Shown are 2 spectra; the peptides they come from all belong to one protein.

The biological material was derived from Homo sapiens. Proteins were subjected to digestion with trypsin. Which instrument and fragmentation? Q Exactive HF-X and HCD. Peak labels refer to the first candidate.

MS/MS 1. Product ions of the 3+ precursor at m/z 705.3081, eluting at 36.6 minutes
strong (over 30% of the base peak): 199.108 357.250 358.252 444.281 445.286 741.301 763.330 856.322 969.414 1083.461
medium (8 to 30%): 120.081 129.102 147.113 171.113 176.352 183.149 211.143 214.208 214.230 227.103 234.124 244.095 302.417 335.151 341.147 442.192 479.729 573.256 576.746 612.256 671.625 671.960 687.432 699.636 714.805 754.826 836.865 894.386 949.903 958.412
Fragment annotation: 335.151 is y2+ +C[Carbamidomethyl]R, 612.256 is y4+ +NY, 741.301 is y5+ +E, 856.322 is y6+ +D, 969.414 is y7+ +L, 1083.461 is y8+ +N, 714.805 is y10++ +C[Carbamidomethyl]K[Carbamidomethyl], 763.330 is y11++ +P, 836.865 is y12++ +F, 958.412 is y14++ +EN, 671.625 is y15+++ +P, 199.108 is b2+ +TP, 442.192 is b4+ +EN, 573.256 is b9++, 754.826 is y11-NH3++, 949.903 is y14-NH3++, 171.113 is a2+, 699.636 is p-NH3+++, 227.103 is PE internal, 244.095 is EN internal, 341.147 is PEN internal, 120.081 is Imm-F, 671.960 is y15+++ M+1
Interpretation: TPENFPC[Carbamidomethyl]K[Carbamidomethyl]NLDENYC[Carbamidomethyl]R
How sure: 90%

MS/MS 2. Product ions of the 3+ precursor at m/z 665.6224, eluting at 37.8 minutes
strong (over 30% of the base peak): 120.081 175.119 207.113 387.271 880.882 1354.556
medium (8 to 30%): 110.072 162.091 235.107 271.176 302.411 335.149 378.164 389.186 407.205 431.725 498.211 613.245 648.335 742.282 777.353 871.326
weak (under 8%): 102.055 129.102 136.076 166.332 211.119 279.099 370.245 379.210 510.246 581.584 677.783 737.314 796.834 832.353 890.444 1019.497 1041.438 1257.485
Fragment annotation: 175.119 is y1+ +R, 335.149 is y2+ +C[Carbamidomethyl], 498.211 is y3+ +Y, 613.245 is y4+ +N[Deamidated], 742.282 is y5+ +E, 871.326 is y6+ +E, 1041.438 is y8+ +GL, 1354.556 is y11+ +PSE, 677.783 is y11++, 796.834 is y13++ +TH, 832.353 is y14++ +A, 880.882 is y15++ +P, 235.107 is b2+ +FS, 737.314 is y12-H2O++, 207.113 is a2+, 279.099 is N[Deamidated]Y internal, 407.205 is PATH internal, 102.055 is Imm-E, 110.072 is Imm-H, 120.081 is Imm-F, 136.076 is Imm-Y
Interpretation: FSPATHPSEGLEEN[Deamidated]YC[Carbamidomethyl]R
How sure: 99%

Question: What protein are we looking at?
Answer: Plasminogen (PLG, P00747).

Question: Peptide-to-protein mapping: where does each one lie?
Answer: FSPATHPSEGLEENYCR (137-153), TPENFPCKNLDENYCR (310-325).

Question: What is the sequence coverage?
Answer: Covered residues: 33/810 (4%).